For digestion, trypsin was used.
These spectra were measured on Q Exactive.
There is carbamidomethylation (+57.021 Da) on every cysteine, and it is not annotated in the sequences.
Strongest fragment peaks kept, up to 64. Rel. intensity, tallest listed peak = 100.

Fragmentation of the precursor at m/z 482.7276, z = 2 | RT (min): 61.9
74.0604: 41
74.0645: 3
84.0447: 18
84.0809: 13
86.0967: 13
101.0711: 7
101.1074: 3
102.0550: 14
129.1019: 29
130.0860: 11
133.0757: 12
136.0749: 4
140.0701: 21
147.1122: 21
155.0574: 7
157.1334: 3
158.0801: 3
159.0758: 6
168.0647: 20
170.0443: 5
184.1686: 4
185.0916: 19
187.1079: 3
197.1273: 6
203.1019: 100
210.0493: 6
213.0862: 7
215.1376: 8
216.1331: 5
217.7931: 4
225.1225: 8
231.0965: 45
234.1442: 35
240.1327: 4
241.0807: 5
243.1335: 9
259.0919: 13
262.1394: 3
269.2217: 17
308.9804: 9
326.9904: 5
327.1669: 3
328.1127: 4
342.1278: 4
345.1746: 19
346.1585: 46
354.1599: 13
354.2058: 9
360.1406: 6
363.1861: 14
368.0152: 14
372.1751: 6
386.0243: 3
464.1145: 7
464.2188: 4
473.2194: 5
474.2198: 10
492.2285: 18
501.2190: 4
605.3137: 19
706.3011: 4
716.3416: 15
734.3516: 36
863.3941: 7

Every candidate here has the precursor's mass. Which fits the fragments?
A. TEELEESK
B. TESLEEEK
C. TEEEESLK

(A)

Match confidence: 0.99
Assigned peaks: a1 at 74.0604; imm. E-18 at 84.0447; imm. K-17 at 84.0809; imm. L/I at 86.0967; imm. K at 101.1074; imm. E at 102.0550; y1-18 at 129.1019; y1-17 at 130.0860; y1 at 147.1122; a2 at 203.1019; b2-18 at 213.0862; int(EL-28) at 215.1376; y2-18 at 216.1331; int(EL-18) at 225.1225; b2 at 231.0965; y2 at 234.1442; int(EE-18) at 241.0807; int(EL) at 243.1335; int(EE) at 259.0919; b3-18 at 342.1278; y3-18 at 345.1746; y3-17 at 346.1585; b3 at 360.1406; y3 at 363.1861; int(EEL) at 372.1751; b4 at 473.2194; y4-18 at 474.2198; y4 at 492.2285; int(EELE) at 501.2190; y5 at 605.3137; y6-18 at 716.3416; y6 at 734.3516; y7 at 863.3941